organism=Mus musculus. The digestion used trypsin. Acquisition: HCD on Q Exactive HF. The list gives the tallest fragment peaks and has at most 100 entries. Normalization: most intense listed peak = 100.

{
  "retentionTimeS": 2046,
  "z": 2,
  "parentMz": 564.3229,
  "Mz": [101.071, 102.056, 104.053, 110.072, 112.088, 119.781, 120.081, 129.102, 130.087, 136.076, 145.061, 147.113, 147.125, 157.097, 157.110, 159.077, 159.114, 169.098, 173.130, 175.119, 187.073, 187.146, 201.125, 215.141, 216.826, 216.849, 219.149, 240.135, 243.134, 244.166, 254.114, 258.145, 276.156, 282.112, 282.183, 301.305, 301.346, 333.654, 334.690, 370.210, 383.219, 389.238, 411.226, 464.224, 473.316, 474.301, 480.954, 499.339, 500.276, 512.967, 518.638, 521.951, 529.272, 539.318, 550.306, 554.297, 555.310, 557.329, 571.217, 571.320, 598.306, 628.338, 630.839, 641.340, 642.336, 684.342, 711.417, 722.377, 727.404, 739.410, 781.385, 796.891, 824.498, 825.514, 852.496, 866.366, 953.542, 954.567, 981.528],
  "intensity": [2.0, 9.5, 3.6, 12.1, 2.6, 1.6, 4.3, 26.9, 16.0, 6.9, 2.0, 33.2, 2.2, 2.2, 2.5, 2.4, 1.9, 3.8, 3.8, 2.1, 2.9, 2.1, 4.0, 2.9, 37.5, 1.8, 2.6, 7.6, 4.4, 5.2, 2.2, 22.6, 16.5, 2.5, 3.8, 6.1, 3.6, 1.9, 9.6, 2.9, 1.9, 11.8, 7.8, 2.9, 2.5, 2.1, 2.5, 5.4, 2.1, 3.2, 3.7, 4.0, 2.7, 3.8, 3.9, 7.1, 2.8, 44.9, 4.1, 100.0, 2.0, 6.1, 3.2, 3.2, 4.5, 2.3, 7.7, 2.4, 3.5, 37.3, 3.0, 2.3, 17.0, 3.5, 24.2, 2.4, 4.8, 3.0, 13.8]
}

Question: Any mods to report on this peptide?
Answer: Negative.

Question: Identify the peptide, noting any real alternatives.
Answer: RLVSDPALEK - good, 95%

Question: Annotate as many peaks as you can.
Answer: 147.113 = y(1) | 276.156 = y(2) | 389.238 = y(3) | 557.329 = y(5) | 571.320 = b(5) | 334.690 = b(6)(2+) | 739.410 = b(7) | 370.210 = b(7)(2+) | 852.496 = b(8) | 981.528 = b(9) | 129.102 = y(1)-18 | 130.087 = y(1)-17 | 258.145 = y(2)-18 | 539.318 = y(5)-18 | 554.297 = b(5)-17 | 722.377 = b(7)-17 | 711.417 = a(7) | 824.498 = a(8) | 953.542 = a(9) | 169.098 = internal PA | 215.141 = internal LE-28 | 243.134 = internal LE | 282.183 = internal PAL | 411.226 = internal PALE | 102.056 = imm E | 112.088 = imm R-17

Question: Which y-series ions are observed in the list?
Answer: y1, y2, y3 and y5.

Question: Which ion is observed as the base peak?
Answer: m/z 571.320 is identified as b(5), representing the first 5 residues (RLVSD), charge 1+.

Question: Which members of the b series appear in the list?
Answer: b5, b6, b7, b8 and b9.

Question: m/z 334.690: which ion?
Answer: m/z: 334.690 | Ion: b(6)(2+) | Description: the first 6 residues (RLVSDP), charge 2+